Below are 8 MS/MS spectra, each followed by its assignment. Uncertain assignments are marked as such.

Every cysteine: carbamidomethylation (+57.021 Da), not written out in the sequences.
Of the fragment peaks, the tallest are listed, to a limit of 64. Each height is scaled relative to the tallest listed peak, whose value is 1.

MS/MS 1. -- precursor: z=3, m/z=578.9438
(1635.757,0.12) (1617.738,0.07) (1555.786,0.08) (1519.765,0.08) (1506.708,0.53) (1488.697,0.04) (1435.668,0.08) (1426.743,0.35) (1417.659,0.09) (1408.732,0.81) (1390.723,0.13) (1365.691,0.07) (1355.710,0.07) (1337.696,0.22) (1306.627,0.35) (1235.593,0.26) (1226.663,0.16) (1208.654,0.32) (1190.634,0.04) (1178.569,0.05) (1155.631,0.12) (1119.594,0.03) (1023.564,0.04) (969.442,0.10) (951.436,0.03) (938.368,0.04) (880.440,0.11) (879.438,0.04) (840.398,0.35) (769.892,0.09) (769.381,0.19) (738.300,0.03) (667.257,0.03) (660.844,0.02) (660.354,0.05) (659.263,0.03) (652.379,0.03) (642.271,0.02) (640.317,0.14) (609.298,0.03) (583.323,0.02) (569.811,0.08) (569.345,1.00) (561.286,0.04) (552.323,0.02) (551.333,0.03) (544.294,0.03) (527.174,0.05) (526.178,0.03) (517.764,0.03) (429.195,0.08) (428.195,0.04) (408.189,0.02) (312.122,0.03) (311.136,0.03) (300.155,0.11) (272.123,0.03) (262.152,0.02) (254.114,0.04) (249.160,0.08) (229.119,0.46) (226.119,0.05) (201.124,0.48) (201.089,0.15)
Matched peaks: {"262.152": "y_2+", "569.345": "y_5+", "517.764": "y_9++", "561.286": "y_10++", "1178.569": "y_11+", "1235.593": "y_12+", "1306.627": "y_13+", "1435.668": "y_14+", "1506.708": "y_15+", "1635.757": "y_16+", "229.119": "b_2+", "300.155": "b_3+", "429.195": "b_4+", "551.333": "y_5-H2O+", "552.323": "y_5-NH3+", "652.379": "y_6-H3PO4+", "1023.564": "y_10-H3PO4+", "609.298": "y_12-H2O++", "1208.654": "y_13-H3PO4+", "1337.696": "y_14-H3PO4+", "1417.659": "y_14-H2O+", "1408.732": "y_15-H3PO4+", "1488.697": "y_15-H2O+", "1617.738": "y_16-H2O+", "769.381": "y_16-H3PO4++", "201.124": "a_2+", "201.089": "internal-EA", "254.114": "internal-AEA-H2O", "272.123": "internal-AEA"}
Possible identities:
1) VEAEAGGSGART(+79.97)PPLSR | fairly confident
Calculated mass: 1733.8098 Da | Bonds covered: 10 of 16

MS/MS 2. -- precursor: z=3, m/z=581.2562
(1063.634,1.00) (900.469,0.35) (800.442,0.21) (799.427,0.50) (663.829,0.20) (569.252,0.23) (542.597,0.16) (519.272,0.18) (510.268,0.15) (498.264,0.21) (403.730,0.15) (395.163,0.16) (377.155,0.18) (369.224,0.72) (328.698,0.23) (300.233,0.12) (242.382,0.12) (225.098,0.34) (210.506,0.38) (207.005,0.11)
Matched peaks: {"369.224": "y_3+", "498.264": "y_4+", "799.427": "y_7+", "900.469": "y_8+", "519.272": "y_9++", "225.098": "b_2+", "510.268": "y_9-H2O++", "395.163": "b_4-H3PO4+"}
Possible identities:
1) HSST(+79.97)PDHTSTLEPPR | tentative
2) HSS(+79.97)TPDHTSTLEPPR | doubtful
The site of the modification is ambiguous.

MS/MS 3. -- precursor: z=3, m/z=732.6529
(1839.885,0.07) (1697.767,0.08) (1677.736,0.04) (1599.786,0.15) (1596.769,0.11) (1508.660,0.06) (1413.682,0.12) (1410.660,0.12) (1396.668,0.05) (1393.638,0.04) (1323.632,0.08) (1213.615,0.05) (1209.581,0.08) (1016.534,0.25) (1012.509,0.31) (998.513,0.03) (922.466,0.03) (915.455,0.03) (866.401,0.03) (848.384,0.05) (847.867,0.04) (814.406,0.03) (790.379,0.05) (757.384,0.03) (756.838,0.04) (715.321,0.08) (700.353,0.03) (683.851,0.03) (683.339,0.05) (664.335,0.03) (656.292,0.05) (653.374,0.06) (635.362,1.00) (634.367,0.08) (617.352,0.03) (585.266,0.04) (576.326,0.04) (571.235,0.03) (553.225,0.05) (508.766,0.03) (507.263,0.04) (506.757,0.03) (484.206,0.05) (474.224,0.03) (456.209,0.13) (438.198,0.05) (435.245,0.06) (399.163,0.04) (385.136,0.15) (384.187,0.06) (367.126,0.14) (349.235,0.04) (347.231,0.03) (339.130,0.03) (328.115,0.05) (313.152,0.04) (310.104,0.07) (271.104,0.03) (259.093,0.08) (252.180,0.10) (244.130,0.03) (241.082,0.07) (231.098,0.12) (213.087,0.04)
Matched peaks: {"347.231": "y_3+", "814.406": "y_7+", "915.455": "y_8+", "1012.509": "y_9+", "506.757": "y_9++", "847.867": "y_15++", "259.093": "b_2+", "683.339": "y_6-NH3+", "1209.581": "y_11-H3PO4+", "1323.632": "y_12-H3PO4+", "1410.660": "y_13-H3PO4+", "1596.769": "y_15-H3PO4+", "1839.885": "y_18-H3PO4+", "241.082": "b_2-H2O+", "328.115": "b_3-H2O+", "385.136": "b_4-H2O+", "484.206": "b_5-H2O+", "571.235": "b_6-H2O+", "231.098": "a_2+", "244.130": "internal-SGV", "313.152": "internal-PTN"}
Possible identities:
1) EESGVSVSNS(+79.97)QPTNESHSIK | fairly confident
Calculated mass: 2194.9380 Da | Bonds covered: 6 of 19

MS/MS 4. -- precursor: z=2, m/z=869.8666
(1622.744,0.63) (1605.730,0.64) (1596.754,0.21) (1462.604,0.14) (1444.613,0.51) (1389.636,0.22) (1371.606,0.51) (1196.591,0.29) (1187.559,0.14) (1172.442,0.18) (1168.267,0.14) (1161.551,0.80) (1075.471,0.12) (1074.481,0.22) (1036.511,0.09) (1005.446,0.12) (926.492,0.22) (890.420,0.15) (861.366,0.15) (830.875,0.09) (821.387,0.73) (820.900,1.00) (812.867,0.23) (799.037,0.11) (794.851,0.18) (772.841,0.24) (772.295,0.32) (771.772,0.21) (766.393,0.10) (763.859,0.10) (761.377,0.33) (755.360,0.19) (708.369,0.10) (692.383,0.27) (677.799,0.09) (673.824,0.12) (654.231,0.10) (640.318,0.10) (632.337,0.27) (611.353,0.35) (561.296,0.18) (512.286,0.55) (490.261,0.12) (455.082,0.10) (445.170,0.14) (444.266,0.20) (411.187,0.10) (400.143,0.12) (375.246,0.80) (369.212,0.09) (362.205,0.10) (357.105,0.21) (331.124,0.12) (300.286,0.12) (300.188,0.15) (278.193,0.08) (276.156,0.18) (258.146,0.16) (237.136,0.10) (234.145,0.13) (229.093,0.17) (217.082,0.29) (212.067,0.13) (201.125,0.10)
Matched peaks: {"276.156": "y_2+", "512.286": "y_4+", "611.353": "y_5+", "926.492": "y_8+", "217.082": "b_2+", "331.124": "b_3+", "445.170": "b_4+", "258.146": "y_2-H2O+", "1196.591": "y_11-H3PO4+", "861.366": "parent-NH3++"}
Possible identities:
1) SENNS(+79.97)SNSDIVHVEK | tentative
2) SENNSS(+79.97)NSDIVHVEK | tentative
The site of the modification is ambiguous.

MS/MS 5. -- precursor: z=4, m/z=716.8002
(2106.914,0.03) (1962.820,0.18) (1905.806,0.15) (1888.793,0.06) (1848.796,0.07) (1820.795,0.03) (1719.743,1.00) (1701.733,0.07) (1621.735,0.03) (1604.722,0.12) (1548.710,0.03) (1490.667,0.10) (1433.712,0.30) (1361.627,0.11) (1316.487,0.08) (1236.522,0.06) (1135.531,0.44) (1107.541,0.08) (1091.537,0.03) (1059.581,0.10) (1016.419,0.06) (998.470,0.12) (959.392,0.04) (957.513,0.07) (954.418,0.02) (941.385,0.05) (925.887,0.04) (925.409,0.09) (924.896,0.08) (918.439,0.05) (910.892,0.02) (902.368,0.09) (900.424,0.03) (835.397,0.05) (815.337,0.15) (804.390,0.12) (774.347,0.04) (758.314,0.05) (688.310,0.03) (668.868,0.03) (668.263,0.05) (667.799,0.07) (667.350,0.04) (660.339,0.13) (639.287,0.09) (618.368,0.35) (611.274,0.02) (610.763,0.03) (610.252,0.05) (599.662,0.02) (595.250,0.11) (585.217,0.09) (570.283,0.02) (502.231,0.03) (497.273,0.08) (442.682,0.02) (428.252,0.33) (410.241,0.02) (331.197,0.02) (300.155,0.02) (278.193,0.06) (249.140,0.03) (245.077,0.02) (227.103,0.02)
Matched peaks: {"331.197": "y_3+", "428.252": "y_4+", "595.250": "y_5+", "758.314": "y_6+", "815.337": "y_7+", "902.368": "y_8+", "959.392": "y_9+", "1016.419": "y_10+", "502.231": "b_4+", "639.287": "b_5+", "835.397": "b_7+", "998.470": "b_8+", "1135.531": "b_9+", "1361.627": "b_11+", "1490.667": "b_12+", "774.347": "b_13++", "1604.722": "b_14+", "1719.743": "b_15+", "1848.796": "b_16+", "924.896": "b_16++", "1905.806": "b_17+", "1962.820": "b_18+", "410.241": "y_4-H2O+", "497.273": "y_5-H3PO4+", "249.140": "y_5-H3PO4++", "660.339": "y_6-H3PO4+", "804.390": "y_8-H3PO4+", "442.682": "y_8-H2O++", "941.385": "y_9-H2O+", "918.439": "y_10-H3PO4+", "1701.733": "b_15-H2O+", "1888.793": "b_17-NH3+", "1107.541": "a_9+", "1820.795": "a_16+", "227.103": "internal-PE", "245.077": "internal-ED", "585.217": "internal-PEEGGD"}
Possible identities:
1) TEDRHPVYHPEEGGDEGGSGYS(+79.97)PPSK | confident
Calculated mass: 2863.1723 Da | Bonds covered: 18 of 25

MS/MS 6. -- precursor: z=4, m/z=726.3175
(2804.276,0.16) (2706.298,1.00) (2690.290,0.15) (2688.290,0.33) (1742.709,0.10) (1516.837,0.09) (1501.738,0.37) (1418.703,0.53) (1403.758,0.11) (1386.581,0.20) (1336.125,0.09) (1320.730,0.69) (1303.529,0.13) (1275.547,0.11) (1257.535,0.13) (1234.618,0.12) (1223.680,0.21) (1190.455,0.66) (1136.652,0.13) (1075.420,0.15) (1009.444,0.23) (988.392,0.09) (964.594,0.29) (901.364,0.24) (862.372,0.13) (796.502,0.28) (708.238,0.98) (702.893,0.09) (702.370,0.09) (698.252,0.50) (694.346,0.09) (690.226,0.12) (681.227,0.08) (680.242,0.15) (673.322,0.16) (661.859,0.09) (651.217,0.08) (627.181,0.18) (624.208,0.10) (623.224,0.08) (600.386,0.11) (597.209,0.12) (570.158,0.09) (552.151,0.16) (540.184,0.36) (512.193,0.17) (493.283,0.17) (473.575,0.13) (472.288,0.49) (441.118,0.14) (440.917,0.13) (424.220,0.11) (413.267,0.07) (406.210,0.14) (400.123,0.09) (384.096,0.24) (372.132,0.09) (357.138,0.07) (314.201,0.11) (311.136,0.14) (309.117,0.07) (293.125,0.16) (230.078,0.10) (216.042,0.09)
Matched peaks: {"472.288": "y_4+", "600.386": "y_5+", "796.502": "y_7+", "1234.618": "y_11+", "1418.703": "y_13+", "473.575": "y_13+++", "230.078": "b_2+", "901.364": "b_7+", "988.392": "b_8+", "1075.420": "b_9+", "1190.455": "b_10+", "1303.529": "b_11+", "964.594": "y_9-H3PO4+", "1136.652": "y_11-H3PO4+", "1223.680": "y_12-H3PO4+", "1320.730": "y_13-H3PO4+", "1501.738": "y_14-H3PO4+", "1386.581": "b_12-H3PO4+", "1742.709": "b_16-H3PO4+", "1275.547": "a_11+", "357.138": "internal-PSGD"}
Possible identities:
1) DNEEREQSSDLT(+79.97)PSGDVS(+79.97)PVKPLSR | confident
Calculated mass: 2901.2431 Da | Bonds covered: 11 of 24

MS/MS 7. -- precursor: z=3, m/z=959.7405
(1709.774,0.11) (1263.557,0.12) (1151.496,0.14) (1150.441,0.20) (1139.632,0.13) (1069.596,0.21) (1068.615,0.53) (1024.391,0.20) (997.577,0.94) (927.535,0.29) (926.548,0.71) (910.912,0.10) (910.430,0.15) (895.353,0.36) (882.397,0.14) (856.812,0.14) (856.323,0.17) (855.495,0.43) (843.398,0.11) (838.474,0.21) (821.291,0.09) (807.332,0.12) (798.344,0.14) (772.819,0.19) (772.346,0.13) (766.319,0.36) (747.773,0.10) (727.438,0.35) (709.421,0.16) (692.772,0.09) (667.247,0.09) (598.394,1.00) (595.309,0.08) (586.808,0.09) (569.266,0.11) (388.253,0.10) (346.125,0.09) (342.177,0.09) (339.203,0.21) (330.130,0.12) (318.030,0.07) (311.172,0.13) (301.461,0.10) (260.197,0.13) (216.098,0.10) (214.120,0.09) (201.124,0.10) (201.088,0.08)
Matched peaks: {"260.197": "y_2+", "388.253": "y_3+", "598.394": "y_5+", "727.438": "y_6+", "855.495": "y_7+", "926.548": "y_8+", "997.577": "y_9+", "1068.615": "y_10+", "1139.632": "y_11+", "667.247": "b_5+", "766.319": "b_6+", "895.353": "b_7+", "1024.391": "b_8+", "709.421": "y_6-H2O+", "838.474": "y_7-NH3+", "569.266": "b_5-H3PO4+", "856.323": "b_15-H3PO4++", "201.124": "a_2+", "201.088": "internal-EA", "214.120": "internal-AAA", "330.130": "internal-EEA", "339.203": "internal-PLQ", "342.177": "internal-AAAQ", "346.125": "internal-EES"}
Possible identities:
1) DIRS(+79.97)DVEESDS(+79.97)SEEAAAAQEPLQLK | doubtful
2) DIRS(+79.97)DVEESDSS(+79.97)EEAAAAQEPLQLK | doubtful
3) DIRS(+79.97)DVEES(+79.97)DSSEEAAAAQEPLQLK | doubtful
The site of the modification is ambiguous.

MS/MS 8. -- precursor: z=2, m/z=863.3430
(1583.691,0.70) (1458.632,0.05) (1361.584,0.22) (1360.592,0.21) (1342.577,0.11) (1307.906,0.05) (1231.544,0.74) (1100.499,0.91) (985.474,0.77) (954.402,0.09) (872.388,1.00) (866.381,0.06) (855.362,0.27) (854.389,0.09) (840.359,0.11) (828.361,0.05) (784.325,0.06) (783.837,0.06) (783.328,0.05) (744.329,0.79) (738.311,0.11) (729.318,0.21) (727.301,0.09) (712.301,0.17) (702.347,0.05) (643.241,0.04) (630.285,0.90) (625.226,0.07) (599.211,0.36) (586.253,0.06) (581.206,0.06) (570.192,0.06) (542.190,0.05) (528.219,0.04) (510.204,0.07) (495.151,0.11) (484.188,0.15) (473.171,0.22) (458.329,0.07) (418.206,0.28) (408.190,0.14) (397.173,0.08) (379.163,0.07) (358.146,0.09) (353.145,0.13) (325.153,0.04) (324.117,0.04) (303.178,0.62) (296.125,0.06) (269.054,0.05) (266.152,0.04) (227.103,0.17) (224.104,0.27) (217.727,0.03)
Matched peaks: {"303.178": "y_3+", "418.206": "y_4+", "630.285": "y_6+", "744.329": "y_7+", "872.388": "y_8+", "985.474": "y_9+", "1100.499": "y_10+", "1231.544": "y_11+", "1360.592": "y_12+", "729.318": "y_13++", "269.054": "b_2+", "495.151": "b_4+", "727.301": "y_7-NH3+", "855.362": "y_8-NH3+", "1342.577": "y_12-H2O+", "397.173": "b_4-H3PO4+", "528.219": "b_5-H3PO4+", "643.241": "b_6-H3PO4+", "227.103": "internal-PE", "358.146": "internal-PEM", "473.171": "internal-PEMD", "586.253": "internal-PEMDI", "1361.584": "y_12+ isotope"}
Possible identities:
1) TS(+79.97)PEMDIQNPDDGAR | fairly confident
2) T(+79.97)SPEMDIQNPDDGAR | doubtful
The site of the modification is ambiguous.
Calculated mass: 1724.6713 Da | Bonds covered: 10 of 14

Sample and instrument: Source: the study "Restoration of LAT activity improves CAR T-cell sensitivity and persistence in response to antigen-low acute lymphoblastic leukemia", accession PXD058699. The sample was sourced from Homo sapiens. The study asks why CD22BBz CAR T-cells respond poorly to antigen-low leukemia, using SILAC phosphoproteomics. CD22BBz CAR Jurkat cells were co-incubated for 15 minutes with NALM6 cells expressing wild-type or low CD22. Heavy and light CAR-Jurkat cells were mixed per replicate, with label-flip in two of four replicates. Cleaved with trypsin. Spectra from Q Exactive HF-X. Where isotope peaks gave a fragment's charge, it was converted to its singly charged m/z.